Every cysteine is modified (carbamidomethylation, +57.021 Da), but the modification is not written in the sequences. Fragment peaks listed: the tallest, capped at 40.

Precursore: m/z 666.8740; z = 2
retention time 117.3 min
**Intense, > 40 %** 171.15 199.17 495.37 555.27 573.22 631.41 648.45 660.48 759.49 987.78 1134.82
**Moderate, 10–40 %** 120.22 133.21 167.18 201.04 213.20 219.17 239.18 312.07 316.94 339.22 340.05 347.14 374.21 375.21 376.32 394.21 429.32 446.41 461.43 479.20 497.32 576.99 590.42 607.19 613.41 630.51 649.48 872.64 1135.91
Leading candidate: VVFDLVDVLEGK
Certainty: 99%
Modifications: none | Calculated mass: 1331.7337 Da | Mass error: -0.2 ppm | Matched intensity: 39% | Protein match: Septum site-determining protein MinD (DR_0752, Q9RWB7) | Position in protein: 65-76 | Protein's organism: Deinococcus radiodurans | Measured neutral mass: 1331.733 Da
Peaks accounted for:
- F immonium, 120.22
- a2, 171.15
- b2, 199.17
- y4, 446.41
- b4, 461.43
- y6, 660.48
- y7, 759.49
- y8, 872.64
- y9, 987.78
- y10, 1134.82
- y10 isotope, 1135.91

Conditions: The enzyme used for digestion was trypsin. Precursor fragmentation: HCD. Fragment masses are of low resolution, good to about 0.5 m/z.